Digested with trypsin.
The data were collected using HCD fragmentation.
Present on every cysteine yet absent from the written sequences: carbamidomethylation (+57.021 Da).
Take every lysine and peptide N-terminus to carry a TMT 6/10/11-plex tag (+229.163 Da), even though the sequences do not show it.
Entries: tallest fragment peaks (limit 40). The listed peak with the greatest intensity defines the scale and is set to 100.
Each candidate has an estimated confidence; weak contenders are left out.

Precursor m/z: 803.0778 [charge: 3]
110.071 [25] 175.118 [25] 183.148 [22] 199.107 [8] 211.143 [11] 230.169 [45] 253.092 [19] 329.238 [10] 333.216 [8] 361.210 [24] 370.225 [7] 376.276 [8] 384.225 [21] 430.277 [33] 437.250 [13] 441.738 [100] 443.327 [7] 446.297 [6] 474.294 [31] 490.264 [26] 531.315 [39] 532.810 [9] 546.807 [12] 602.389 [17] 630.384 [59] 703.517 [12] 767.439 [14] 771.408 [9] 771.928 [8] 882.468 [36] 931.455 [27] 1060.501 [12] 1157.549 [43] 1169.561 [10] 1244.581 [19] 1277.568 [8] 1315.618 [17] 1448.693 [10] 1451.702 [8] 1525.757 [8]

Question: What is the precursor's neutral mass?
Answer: Mass (neutral) 2406.212 Da, computed as (m/z − 1.00728) × 3.

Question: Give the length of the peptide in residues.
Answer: 22 residues long.

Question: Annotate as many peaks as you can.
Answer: 441.738 = b6^2 | 630.384 = b4 | 230.169 = whole tag | 1157.549 = y12 | 531.315 = b3 | 882.468 = b6 | 430.277 = y4 | 474.294 = b2 | 931.455 = y10 | 490.264 = b7^2 | 110.071 = H immonium | 175.118 = y1 | 361.210 = b1 | 183.148 = int(PL-CO) | 384.225 = b5^2 | 253.092 = int(HD) | 1244.581 = y13 | 1315.618 = y14 | 602.389 = a4 | 767.439 = b5 | 546.807 = b8^2 | 1060.501 = y11 | 211.143 = int(PL) | 333.216 = a1 | 1525.757 = y16 | 446.297 = a2

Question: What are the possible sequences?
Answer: MIGVHDPLASPEGGSGQDAALR
Probability correct: 99%